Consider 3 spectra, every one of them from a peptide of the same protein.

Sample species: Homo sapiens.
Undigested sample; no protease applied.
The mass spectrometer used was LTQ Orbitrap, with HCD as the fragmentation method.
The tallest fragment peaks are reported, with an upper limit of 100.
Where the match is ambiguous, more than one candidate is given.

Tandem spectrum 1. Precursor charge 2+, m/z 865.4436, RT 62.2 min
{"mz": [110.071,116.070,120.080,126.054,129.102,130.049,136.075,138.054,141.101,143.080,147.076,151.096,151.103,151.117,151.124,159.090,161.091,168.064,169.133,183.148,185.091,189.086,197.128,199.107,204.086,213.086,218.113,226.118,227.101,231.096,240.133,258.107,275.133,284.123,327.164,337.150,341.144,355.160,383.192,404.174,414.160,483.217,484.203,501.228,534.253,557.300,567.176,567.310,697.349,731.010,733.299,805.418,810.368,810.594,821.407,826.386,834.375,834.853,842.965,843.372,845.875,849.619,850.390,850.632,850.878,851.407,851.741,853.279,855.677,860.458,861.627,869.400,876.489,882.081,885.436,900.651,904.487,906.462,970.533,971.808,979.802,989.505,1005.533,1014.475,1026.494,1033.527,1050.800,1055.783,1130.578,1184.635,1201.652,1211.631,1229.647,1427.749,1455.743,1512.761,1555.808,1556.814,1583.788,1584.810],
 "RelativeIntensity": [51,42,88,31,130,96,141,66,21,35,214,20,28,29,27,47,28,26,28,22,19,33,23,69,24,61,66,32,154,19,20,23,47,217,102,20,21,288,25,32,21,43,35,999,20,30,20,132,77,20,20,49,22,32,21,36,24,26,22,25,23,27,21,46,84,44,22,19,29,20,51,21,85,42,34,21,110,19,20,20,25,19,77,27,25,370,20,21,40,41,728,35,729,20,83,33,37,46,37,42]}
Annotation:
- 147.076: y1
- 218.113: y2
- 275.133: y3
- 404.174: y4
- 501.228: y5
- 697.349: y7
- 826.386: y8
- 557.300: b5
- 805.418: b7
- 904.487: b8
- 1033.527: b9
- 1130.578: b10
- 1229.647: b11
- 1455.743: b13
- 1512.761: b14
- 1583.788: b15
- 130.049: y1-17
- 258.107: y3-17
- 483.217: y5-18
- 484.203: y5-17
- 1211.631: b11-18
- 876.489: a8
- 1005.533: a9
- 1201.652: a11
- 1427.749: a13
- 1555.808: a15
- 169.133: int(PV-28)
- 197.128: int(PV)
- 199.107: int(EP-28)
- 227.101: int(EP)
- 284.123: int(PEG)
- 355.160: int(PEGA)
- 383.192: int(VPEG)
- 120.080: immonium F
- 1556.814: a15+i
Top candidate: RLTGEFTVEPVPEGAQ
Confidence: very high, 99%

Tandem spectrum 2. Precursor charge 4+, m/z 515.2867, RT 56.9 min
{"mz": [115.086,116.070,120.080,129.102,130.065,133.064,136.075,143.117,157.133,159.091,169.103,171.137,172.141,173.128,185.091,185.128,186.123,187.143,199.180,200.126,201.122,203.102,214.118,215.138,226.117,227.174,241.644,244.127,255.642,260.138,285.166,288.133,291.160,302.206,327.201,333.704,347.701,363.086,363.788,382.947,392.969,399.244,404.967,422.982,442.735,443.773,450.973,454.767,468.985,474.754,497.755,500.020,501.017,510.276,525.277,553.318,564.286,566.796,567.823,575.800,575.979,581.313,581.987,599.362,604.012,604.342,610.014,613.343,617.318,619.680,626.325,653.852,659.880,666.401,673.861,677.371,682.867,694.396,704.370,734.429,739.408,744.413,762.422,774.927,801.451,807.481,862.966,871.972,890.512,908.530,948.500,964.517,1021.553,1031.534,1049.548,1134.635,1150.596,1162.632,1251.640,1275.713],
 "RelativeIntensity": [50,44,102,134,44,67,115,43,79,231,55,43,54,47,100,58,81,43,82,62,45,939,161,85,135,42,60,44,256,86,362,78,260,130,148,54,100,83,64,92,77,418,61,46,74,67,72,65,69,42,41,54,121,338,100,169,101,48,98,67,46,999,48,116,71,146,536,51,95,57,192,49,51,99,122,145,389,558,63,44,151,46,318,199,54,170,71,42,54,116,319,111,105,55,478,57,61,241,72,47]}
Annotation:
- 203.102: y2
- 801.451: y8
- 964.517: y9
- 1150.596: y10
- 575.800: y10^2
- 1251.640: y11
- 626.325: y11^2
- 682.867: y12^2
- 739.408: y13^2
- 774.927: y14^2
- 285.166: b2
- 510.276: b4
- 255.642: b4^2
- 581.313: b5
- 291.160: b5^2
- 694.396: b6
- 347.701: b6^2
- 807.481: b7
- 908.530: b8
- 454.767: b8^2
- 871.972: b15^2
- 185.091: y2-18
- 566.796: y10-18^2
- 617.318: y11-18^2
- 673.861: y12-18^2
- 564.286: b5-17
- 677.371: b6-17
- 890.512: b8-18
- 862.966: b15-18^2
- 553.318: a5
- 666.401: a6
- 157.133: int(AI-28)
- 173.128: int(SL-28)
- 185.128: int(AI)
- 187.143: int(IT-28)
- 199.180: int(II-28)
- 201.122: int(SL)
- 215.138: int(IT)
- 226.117: int(QP)
- 227.174: int(II)
- 260.138: int(TW-28)
- 288.133: int(TW)
- 399.244: int(KRGG)
- 136.075: immonium Y
- 159.091: immonium W
Top candidate: RQPQAIITWYKRGGSLPS
Confidence: very high, 99%

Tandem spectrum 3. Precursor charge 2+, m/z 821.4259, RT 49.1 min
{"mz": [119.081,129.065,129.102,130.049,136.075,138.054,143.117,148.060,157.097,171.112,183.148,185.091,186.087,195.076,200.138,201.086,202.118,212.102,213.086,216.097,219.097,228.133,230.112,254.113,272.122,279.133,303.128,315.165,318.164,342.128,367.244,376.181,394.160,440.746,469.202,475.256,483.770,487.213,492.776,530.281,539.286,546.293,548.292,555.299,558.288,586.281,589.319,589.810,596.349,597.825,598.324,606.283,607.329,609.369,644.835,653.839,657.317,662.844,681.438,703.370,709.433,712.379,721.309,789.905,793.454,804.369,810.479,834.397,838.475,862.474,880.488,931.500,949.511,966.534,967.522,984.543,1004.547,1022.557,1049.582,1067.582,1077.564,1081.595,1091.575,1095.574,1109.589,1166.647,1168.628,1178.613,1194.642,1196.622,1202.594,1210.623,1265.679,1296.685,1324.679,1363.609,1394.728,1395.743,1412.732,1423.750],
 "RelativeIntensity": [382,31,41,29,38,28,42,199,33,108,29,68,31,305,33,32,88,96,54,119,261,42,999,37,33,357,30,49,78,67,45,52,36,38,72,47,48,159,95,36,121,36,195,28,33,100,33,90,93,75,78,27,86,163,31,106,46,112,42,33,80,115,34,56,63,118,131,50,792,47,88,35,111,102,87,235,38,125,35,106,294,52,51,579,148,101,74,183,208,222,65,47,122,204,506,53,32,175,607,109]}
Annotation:
- 148.060: y1
- 219.097: y2
- 318.164: y3
- 804.369: y8
- 1202.594: y11
- 1412.732: y13
- 230.112: b2
- 596.349: b5
- 709.433: b6
- 838.475: b7
- 1022.557: b9
- 1109.589: b10
- 555.299: b10^2
- 1196.622: b11
- 1324.679: b12
- 662.844: b12^2
- 1423.750: b13
- 712.379: b13^2
- 130.049: y1-18
- 201.086: y2-18
- 1394.728: y13-18
- 212.102: b2-18
- 213.086: b2-17
- 1004.547: b9-18
- 1091.575: b10-18
- 546.293: b10-18^2
- 1178.613: b11-18
- 589.810: b11-18^2
- 653.839: b12-18^2
- 703.370: b13-18^2
- 202.118: a2
- 681.438: a6
- 810.479: a7
- 1081.595: a10
- 1168.628: a11
- 1296.685: a12
- 143.117: int(VA-28)
- 157.097: int(PS-28)
- 171.112: int(VA)
- 185.091: int(PS)
- 200.138: int(QV-28)
- 216.097: int(SQ)
- 228.133: int(QV)
- 254.113: int(PSS-18)
- 272.122: int(PSS)
- 303.128: int(SSQ)
- 315.165: int(SQV)
- 367.244: int(PIR)
- 487.213: int(PSSSQ)
- 586.281: int(PSSSQV)
- 609.369: int(PIRIE)
Top candidate: TQPIRIEPSSSQVAE
Confidence: very high, 99%

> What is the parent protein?
Basement membrane-specific heparan sulfate proteoglycan core protein (HSPG2, P98160).